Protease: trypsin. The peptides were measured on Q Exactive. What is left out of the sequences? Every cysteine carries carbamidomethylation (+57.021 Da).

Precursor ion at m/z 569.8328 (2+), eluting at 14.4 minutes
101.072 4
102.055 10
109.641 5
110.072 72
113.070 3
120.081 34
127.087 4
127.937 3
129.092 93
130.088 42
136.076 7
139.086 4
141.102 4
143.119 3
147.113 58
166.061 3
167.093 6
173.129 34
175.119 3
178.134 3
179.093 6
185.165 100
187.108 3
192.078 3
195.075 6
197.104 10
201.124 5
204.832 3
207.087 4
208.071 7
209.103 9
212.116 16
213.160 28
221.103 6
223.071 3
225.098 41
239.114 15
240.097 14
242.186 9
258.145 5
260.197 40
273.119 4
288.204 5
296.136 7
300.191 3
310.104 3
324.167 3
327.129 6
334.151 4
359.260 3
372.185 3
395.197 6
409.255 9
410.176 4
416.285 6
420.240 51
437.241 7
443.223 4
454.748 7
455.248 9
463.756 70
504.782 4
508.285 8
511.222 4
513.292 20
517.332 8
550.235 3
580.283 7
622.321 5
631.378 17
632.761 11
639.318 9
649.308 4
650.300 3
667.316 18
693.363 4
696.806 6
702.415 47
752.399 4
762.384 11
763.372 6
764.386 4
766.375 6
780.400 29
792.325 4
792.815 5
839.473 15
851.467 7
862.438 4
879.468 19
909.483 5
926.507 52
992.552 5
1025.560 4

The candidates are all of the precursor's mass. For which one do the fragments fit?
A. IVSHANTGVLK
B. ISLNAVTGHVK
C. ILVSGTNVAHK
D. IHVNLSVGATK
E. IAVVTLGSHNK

The peptide is IVSHANTGVLK (A). Ion types: b and y; matched: 18 for A, 5 for B, 4 for C, 4 for D and 4 for E.

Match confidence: confident, 99%
Peak identities: 185.165 a2, 110.072 imm(H), 463.756 y9^2, 147.113 y1, 926.507 y9, 420.240 y8^2, 702.415 y7, 130.088 y1-NH3, 225.098 int. SH, 260.197 y2, 780.400 b8, 213.160 b2, 513.292 y10^2, 879.468 b9, 631.378 y6, 839.473 y8, 762.384 b8-H2O, 197.104 int. SH-CO, 242.186 y2-H2O, 209.103 int. HA, 455.248 y9-NH3^2, 508.285 b5, 517.332 y5, 296.136 int. SHA, 454.748 y9-H2O^2, 851.467 a9, 416.285 y4, 763.372 b8-NH3, 909.483 y9-NH3, 258.145 int. TGV, 992.552 b10, 410.176 int. SHAN, 862.438 b9-NH3, 273.119 int. NTG, 207.087 int. SH-H2O, 504.782 y10-NH3^2, 752.399 a8, 300.191 b3, 372.185 int. NTGV, 324.167 int. VSH, 187.108 int. VS, 359.260 y3